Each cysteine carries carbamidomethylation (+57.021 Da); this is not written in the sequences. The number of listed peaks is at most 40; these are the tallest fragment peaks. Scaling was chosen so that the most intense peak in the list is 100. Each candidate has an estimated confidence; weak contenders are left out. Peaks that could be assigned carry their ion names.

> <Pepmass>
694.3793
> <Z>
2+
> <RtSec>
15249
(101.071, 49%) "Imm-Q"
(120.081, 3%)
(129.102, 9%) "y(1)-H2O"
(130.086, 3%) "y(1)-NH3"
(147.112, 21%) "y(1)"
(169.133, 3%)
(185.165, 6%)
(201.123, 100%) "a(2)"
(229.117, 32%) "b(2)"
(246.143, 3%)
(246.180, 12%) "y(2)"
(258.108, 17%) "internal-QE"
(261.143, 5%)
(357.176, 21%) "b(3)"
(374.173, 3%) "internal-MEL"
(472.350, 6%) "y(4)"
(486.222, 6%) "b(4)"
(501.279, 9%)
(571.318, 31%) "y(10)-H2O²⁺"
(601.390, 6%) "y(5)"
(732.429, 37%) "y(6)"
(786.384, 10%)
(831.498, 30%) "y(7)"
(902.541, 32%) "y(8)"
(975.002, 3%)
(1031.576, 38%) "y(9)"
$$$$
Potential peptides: {"DLQEAVMELIVK": 0.99}
Modified residues: none
Formula: C61H106N14O20S
Mass error: +0.9 ppm
Explained intensity: 92%
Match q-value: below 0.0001
Source protein: S-adenosylmethionine synthase (metK, Q88D60)
Protein's organism: Pseudomonas putida
Precursor neutral mass: 1386.744 Da
Order not fixed by the main ion series: D1-L2

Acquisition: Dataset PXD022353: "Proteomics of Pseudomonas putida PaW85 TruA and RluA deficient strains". Taxonomy: Pseudomonas putida KT2440. The sample: strain: PaW85 (KT2440 isogenic); material: whole cells; genotype: wild type; medium: M9 glucose + casamino acids; time: mid-log phase. Enzymatic digestion was performed using trypsin. The instrument in this experiment was LTQ Orbitrap XL.